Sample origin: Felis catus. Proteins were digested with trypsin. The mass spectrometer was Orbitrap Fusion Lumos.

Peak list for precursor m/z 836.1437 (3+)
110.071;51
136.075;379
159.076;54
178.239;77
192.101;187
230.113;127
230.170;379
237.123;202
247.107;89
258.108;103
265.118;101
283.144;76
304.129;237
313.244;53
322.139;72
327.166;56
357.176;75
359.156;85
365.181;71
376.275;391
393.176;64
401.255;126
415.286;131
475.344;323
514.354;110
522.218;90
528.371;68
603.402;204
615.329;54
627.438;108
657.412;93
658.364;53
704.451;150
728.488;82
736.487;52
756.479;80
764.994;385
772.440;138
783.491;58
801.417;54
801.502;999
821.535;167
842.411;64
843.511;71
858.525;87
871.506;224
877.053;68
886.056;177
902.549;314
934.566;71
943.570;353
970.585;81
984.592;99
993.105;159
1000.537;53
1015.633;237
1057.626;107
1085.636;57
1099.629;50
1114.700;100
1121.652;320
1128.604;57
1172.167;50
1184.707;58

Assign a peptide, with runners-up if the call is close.
YTGAEVDELGK(+229.16)VLTPTQVK(+229.16) (0.99)

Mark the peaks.
y1 (376.275), y2 (475.344), y3 (603.402), y4 (704.451), y5 (801.502), y5^2 (401.255), y6 (902.549), y7 (1015.633), y8 (1114.700), y9^2 (736.487), y10^2 (764.994), y11^2 (821.535), y12^2 (886.056), y13^2 (943.570), y14^2 (993.105), y15^2 (1057.626), y17^2 (1121.652), b2 (265.118), b3 (322.139), b4 (393.176), b5 (522.218), y5-H2O (783.491), y10-NH3^2 (756.479), y12-H2O^2 (877.053), y13-H2O^2 (934.566), y14-NH3^2 (984.592), b2-H2O (247.107), b3-H2O (304.129), a2 (237.123), a4 (365.181), int(TG) (159.076), int(TQ) (230.113), int(GAE) (258.108), int(PTQ) (327.166), int(GAEV) (357.176), int(TGAE) (359.156), int(GK(+229.16)) (415.286), int(GK(+229.16)V) (514.354), int(LGK(+229.16)) (528.371), int(LGK(+229.16)V) (627.438), int(ELGK(+229.16)) (657.412), immonium Y (136.075), cleaved tag (230.170)

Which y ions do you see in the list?
y1, y2, y3, y4, y5, y6, y7, y8, y9, y10, y11, y12, y13, y14, y15 and y17.